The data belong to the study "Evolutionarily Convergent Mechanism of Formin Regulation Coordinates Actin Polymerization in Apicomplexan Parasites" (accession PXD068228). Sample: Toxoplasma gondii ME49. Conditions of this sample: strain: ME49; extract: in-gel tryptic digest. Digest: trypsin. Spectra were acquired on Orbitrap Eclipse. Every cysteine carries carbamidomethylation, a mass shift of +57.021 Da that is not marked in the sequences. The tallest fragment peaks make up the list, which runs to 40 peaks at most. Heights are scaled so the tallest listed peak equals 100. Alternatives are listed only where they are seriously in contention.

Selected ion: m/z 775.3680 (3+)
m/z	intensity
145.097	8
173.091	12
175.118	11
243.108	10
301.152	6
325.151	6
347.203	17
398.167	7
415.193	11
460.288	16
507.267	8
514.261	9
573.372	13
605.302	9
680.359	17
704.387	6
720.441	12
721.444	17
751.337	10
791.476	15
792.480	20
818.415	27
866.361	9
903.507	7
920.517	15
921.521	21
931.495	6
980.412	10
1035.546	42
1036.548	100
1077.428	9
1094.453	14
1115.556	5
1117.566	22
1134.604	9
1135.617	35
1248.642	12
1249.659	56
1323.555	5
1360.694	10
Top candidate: GRVYEVNLADLNNDEDQGFR - 99%
Elemental formula: C98H150N30O36 | Calculated mass: 2323.0829 Da | Precursor error: -0.3 ppm | Explained intensity: 21% | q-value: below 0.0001 | Protein match: Small ribosomal subunit protein eS1 (RPS3A, A0A125YZM9) | Location: 63-82 | Protein's organism: Toxoplasma gondii | Stretches of unproven order: G1-E5, V6-N7, A9-D10, E15-D16, Q17-F19
Peak identities:
818.415 b(7)
1117.566 b(10)
1094.453 y(9)
175.118 y(1)
751.337 y(6)
980.412 y(8)
1077.428 y(9)-NH3
605.302 b(5)
866.361 y(7)
507.267 y(4)
903.507 a(8)
931.495 b(8)
Likely also present: TAQNVDEAFILTAR (2+), giving b(2) 173.091, b(3) 301.152, y(3) 347.203, b(4) 415.193, y(4) 460.288, b(5) 514.261, y(5) 573.372, y(6) 720.441, y(7) 791.476, y(8) 920.517, y(9) 1035.546